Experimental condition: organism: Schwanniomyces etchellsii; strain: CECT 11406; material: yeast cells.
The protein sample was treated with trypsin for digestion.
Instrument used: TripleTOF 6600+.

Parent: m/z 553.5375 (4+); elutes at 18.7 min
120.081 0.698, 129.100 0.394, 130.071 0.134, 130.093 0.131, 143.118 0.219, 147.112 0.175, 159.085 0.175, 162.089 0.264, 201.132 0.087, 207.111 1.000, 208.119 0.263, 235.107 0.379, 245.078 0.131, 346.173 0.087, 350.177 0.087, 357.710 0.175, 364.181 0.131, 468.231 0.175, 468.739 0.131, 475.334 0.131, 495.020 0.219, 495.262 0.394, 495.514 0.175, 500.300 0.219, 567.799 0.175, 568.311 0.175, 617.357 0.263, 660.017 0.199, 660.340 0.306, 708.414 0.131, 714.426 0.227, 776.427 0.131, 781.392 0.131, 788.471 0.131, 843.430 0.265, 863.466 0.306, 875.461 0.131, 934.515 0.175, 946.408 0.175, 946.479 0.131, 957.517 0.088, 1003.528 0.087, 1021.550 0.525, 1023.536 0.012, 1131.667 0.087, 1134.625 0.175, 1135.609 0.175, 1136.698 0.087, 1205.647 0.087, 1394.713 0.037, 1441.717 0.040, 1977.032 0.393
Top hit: FSPSDKTNTVISASWDKTVK, 0.90
Modified residues: none | Calculated mass: 2210.1219 Da | Error: -0.5 ppm | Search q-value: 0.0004 | Observed mass: 2210.121 Da | Residues whose order the peaks leave open: F1-S2, P3-T9, W15-V19
Fragment assignments:
- 147.112: y1+
- 776.427: y6+
- 863.466: y7+
- 934.515: y8+
- 1021.550: y9+
- 1134.625: y10+
- 617.357: y11++
- 1977.032: y18+
- 235.107: b2+
- 1003.528: y9-H2O+
- 1023.536: y19-H2O++
- 207.111: a2+
- 120.081: Imm-F